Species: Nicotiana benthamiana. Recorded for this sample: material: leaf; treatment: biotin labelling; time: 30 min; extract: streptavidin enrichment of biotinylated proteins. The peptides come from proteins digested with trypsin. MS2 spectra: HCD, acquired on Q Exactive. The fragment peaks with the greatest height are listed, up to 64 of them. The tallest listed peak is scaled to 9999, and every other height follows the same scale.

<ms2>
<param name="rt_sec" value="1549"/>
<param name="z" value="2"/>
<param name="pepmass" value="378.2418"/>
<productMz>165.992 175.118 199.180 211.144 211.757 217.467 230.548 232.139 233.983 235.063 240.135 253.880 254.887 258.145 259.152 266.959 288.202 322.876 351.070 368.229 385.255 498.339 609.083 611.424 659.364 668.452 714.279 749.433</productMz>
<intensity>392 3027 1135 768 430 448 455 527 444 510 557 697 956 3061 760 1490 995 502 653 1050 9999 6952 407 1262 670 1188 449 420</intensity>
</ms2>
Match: SGIIPLR, confident, 98%
Modifications: none; Monoisotopic mass: 754.4701 Da; Precursor error: -1.4 ppm; Backbone bonds with an ion: 6 of 6; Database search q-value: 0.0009; Neutral mass: 754.469 Da; Residues the ladder does not order: none
Labelled peaks: y_1 = 175.118 | int. IP = 211.144 | b_3-H2O = 240.135 | b_3 = 258.145 | y_2 = 288.202 | y_3-NH3 = 368.229 | y_3 = 385.255 | y_4 = 498.339 | y_5 = 611.424 | y_6 = 668.452